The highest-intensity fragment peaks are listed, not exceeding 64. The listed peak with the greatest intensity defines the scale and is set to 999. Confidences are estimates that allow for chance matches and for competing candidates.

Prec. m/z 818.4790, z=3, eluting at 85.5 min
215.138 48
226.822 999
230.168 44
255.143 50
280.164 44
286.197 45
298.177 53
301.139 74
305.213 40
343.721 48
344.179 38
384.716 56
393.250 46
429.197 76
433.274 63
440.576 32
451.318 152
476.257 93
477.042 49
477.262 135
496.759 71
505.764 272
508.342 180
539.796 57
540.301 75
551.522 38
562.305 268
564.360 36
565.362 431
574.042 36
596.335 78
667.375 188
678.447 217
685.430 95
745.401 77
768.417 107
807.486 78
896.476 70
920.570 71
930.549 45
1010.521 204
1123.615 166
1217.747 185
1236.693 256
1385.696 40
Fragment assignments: 565.362 is y3, 1236.693 is b8, 678.447 is y4, 1010.521 is b6, 667.375 is b3, 1217.747 is y9, 508.342 is y2, 1123.615 is b7, 451.318 is y1, 768.417 is b4, 807.486 is y5, 596.335 is b2, 540.301 is int(PVTLE), 920.570 is y6, 896.476 is b5, 433.274 is b1, 298.177 is int(PVT), 215.138 is int(TL), 280.164 is int(PVT-H2O), 305.213 is cleaved tag, 344.179 is int(TLE)
Peptide: (+304.21)-QYATQNIIPVTLELGGK(+304.21), 0.99
Modifications: a TMTpro tag on the N-terminus and a TMTpro tag on K17
Calculated monoisotopic mass: 2452.4187 Da
Cleavages seen: 14 of 16
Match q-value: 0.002
Precursor neutral mass: 2452.415 Da

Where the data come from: Digestion protease: trypsin. Spectrometer: Orbitrap Fusion Lumos.